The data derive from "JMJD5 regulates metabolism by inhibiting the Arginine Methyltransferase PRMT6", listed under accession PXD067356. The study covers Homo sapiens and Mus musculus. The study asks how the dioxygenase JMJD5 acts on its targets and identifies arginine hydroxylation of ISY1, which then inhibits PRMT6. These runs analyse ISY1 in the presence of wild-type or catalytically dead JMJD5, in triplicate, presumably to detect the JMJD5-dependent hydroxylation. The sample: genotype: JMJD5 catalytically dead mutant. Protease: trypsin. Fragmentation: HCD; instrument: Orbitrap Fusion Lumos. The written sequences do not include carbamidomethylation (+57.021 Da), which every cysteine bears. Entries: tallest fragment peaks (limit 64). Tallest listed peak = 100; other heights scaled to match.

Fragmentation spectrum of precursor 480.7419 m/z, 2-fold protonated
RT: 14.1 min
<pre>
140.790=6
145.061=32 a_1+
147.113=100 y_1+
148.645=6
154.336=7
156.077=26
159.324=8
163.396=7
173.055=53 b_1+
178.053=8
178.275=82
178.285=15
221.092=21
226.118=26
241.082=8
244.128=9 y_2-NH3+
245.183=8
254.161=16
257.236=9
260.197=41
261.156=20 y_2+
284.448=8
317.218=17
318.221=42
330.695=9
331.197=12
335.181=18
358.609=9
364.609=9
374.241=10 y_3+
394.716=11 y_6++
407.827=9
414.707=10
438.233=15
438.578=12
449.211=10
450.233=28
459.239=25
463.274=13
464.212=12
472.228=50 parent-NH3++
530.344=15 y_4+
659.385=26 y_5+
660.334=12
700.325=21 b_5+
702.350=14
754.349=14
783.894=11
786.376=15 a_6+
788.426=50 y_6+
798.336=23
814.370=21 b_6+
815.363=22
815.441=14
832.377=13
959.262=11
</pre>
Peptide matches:
- (carb)-EEERLNK, 80%
Precursor neutral mass: 959.469 Da